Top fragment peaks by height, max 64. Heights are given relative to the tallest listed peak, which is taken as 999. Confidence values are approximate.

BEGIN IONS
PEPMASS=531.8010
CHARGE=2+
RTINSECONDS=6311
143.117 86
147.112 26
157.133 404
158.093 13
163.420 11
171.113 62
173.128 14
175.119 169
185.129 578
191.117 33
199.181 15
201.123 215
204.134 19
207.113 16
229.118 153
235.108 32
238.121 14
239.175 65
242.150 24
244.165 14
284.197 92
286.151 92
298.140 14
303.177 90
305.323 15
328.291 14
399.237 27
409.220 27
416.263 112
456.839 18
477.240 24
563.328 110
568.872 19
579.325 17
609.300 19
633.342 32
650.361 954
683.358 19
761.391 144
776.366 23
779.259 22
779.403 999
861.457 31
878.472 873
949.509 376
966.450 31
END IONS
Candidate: LAVESFLQR
Confidence: 0.99
Mods: none; Error: +0.5 ppm; Explained intensity: 91%; Protein match: Hydantoin utilization protein (B9G79_13330, A0A1Z3NAI1); Order taken from the database: none
Annotated peaks:
| m/z | ion |
|---|---|
| 779.403 | y6 |
| 650.361 | y5 |
| 878.472 | y7 |
| 185.129 | b2 |
| 157.133 | a2 |
| 949.509 | y8 |
| 201.123 | int VE-28 |
| 175.119 | y1 |
| 229.118 | int VE |
| 761.391 | y6-18 |
| 416.263 | y3 |
| 563.328 | y4 |
| 284.197 | b3 |
| 286.151 | y2-17 |
| 303.177 | y2 |
| 143.117 | int AV-28 |
| 171.113 | int AV |
| 235.108 | int SF |
| 399.237 | y3-17 |
| 242.150 | int LQ |
| 207.113 | int SF-28 |
| 158.093 | y1-17 |

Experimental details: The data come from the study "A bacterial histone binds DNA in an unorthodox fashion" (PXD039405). Protein cleavage by trypsin. How were the ions fragmented? By HCD.